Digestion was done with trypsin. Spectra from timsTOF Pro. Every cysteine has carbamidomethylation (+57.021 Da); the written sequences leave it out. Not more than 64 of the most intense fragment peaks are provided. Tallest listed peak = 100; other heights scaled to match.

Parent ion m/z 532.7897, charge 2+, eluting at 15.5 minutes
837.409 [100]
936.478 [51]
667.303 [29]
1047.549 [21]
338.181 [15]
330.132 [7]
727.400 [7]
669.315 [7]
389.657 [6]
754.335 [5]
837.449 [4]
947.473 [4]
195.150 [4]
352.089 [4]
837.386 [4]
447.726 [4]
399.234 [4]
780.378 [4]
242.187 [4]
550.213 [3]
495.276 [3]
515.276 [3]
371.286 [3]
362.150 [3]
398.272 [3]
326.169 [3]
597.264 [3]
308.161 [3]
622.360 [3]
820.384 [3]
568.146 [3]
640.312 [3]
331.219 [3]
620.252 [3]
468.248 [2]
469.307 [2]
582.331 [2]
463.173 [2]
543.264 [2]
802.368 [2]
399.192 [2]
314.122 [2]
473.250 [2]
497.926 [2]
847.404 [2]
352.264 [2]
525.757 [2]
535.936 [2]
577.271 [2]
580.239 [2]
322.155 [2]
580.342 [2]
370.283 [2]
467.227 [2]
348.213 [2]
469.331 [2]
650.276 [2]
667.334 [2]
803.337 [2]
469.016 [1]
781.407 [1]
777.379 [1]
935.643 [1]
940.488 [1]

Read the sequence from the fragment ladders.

The precursor appears at m/z 532.7897 with charge 2+; its neutral mass is 1063.565 Da.

Reading from the C-terminal end, the y series starts at water plus a proton (19.018):
y2 338.181: +319.163 = tentatively R + Y, order unknown
y3 467.227: +129.046 = E
y5 667.303: +200.076 = tentatively A + E, order unknown
y6 780.378: +113.075 = L/I
y7 837.409: +57.031 = G
y8 936.478: +99.069 = V
Delta mass, final y ion to intact peptide (MH+): 128.09 = K

b series (read from the N-terminus; start 1.007, a proton):
b? 398.272: +397.265 = residues not identified by this step
b? 469.307: +71.035 = A
b? 727.400: +258.093 = perhaps E + E
Beyond the last b ion, up to the whole peptide (MH+, less water): 319.16 = tentatively R + Y, order unknown

The complement of y 467.227 lies 129.05 from b 469.307: E

Reading, N- to C-terminus: KVGLAEE(319.163 Da) (unresolved stretches are given as masses). Read L as L or I.

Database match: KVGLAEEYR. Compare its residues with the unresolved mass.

YR weighs 319.164, for the gap of 319.163.
Peptide mass: 1063.566 Da (calculated).

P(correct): 99%
Assignments: 837.409 y7+, 936.478 y8+, 667.303 y5+, 338.181 y2+, 330.132 internal AEE, 727.400 b7+, 780.378 y6+, 398.272 b4+, 820.384 y7-NH3+, 469.307 b5+, 580.342 b6-H2O+, 370.283 a4+, 467.227 y3+, 650.276 y5-NH3+